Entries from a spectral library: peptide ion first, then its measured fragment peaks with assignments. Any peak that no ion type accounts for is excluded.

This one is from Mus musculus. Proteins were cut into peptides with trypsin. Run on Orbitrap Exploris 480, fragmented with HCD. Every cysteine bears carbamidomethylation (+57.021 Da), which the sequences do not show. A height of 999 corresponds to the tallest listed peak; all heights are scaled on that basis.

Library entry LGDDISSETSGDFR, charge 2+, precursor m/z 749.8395
171.113 69 b2
175.119 230 y1
286.140 90 b3
288.082 74 internal GDD
322.188 258 y2
373.171 64 a4
383.156 59 b4-H2O
401.168 435 b4
486.257 264 a5
494.238 52 y4
514.249 53 b5
581.268 100 y5
601.290 71 b6
682.319 170 y6
811.360 126 y7
898.387 366 y8
985.423 999 y9
1098.512 142 y10
1213.542 105 y11
1328.567 59 y12
1385.569 91 y13
Estimated confidence: secure

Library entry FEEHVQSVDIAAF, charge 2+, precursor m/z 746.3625
110.071 142 immonium H
120.081 462 immonium F
143.082 108 internal AA
157.134 59 internal IA-CO
166.086 474 y1
185.129 85 internal IA
201.123 185 internal DI-CO
229.119 85 internal DI
237.124 341 y2
300.157 114 internal DIA
302.135 55 internal SVD
536.240 431 b9++
543.216 62 b4
592.786 83 b10++
642.296 123 b5
737.348 85 precursor-H2O++
770.348 220 b6
938.443 117 b8-H2O
956.444 103 b8
1071.476 999 b9
1156.560 64 a10
1184.558 252 b10
1255.605 170 b11
Estimated confidence: secure

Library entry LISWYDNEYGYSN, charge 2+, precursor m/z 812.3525
133.061 583 y1
136.076 999 immonium Y
159.091 115 immonium W
199.181 294 a2
202.083 77 y2-H2O
203.066 414 y2-NH3
220.093 809 y2
223.108 39 internal YS-CO
227.175 160 b2
244.094 49 internal NE
246.124 70 internal SW-CO
251.103 68 internal YS
274.120 95 internal SW
308.124 60 internal GYS
314.208 73 b3
383.156 52 y3
422.171 85 y4-H2O
522.181 79 internal YDNE
603.244 72 y5
1003.456 39 b8-H2O
1004.441 44 b8-NH3
1021.465 107 b8
1167.510 52 b9-NH3
1224.533 50 b10-NH3
1241.553 67 b10
Estimated confidence: secure